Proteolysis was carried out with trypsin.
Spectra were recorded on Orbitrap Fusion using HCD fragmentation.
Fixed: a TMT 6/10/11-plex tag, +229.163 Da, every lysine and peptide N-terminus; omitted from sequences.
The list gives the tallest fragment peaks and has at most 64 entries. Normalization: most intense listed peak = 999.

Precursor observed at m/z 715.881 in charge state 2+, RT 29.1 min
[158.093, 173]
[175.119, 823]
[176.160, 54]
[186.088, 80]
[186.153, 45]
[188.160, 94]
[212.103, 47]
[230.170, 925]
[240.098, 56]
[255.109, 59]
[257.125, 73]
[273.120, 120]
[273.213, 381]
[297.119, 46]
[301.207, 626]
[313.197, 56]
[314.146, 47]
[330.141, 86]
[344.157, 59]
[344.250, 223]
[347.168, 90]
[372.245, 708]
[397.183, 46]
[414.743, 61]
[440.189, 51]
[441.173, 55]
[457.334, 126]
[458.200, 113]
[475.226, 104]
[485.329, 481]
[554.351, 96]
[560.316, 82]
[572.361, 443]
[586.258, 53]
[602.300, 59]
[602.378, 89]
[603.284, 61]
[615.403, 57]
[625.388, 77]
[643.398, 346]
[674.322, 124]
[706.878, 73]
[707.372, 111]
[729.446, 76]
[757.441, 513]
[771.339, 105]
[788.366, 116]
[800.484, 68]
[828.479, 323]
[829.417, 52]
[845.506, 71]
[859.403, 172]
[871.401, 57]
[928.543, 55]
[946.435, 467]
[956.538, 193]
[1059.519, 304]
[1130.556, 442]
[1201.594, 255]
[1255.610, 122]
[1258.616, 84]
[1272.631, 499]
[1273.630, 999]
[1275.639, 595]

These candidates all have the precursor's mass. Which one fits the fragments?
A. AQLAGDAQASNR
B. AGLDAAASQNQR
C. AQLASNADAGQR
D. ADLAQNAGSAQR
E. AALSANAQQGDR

Choice E, AALSANAQQGDR. Matches among the b and y ions: 3 for A, 3 for B, 3 for C, 3 for D and 18 for E.

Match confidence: 99%
Explained peaks:
230.170 whole tag
175.119 y1
372.245 b2
301.207 b1
757.441 b6
485.329 b3
946.435 y9
572.361 b4
1130.556 y11
273.213 a1
643.398 b5
828.479 b7
1059.519 y10
344.250 a2
956.538 b8
158.093 y1-NH3
859.403 y8
457.334 a3
674.322 y6
273.120 y2-NH3
788.366 y7
458.200 y4-NH3
707.372 parent-NH3++
771.339 y7-NH3
475.226 y4
554.351 b4-H2O
347.168 y3
330.141 y3-NH3
186.088 internal AN
625.388 b5-H2O
729.446 a6
706.878 parent-H2O++
257.125 internal QQ
800.484 a7
603.284 y5
344.157 internal SANA
615.403 a5
928.543 a8
586.258 y5-NH3
314.146 internal NAQ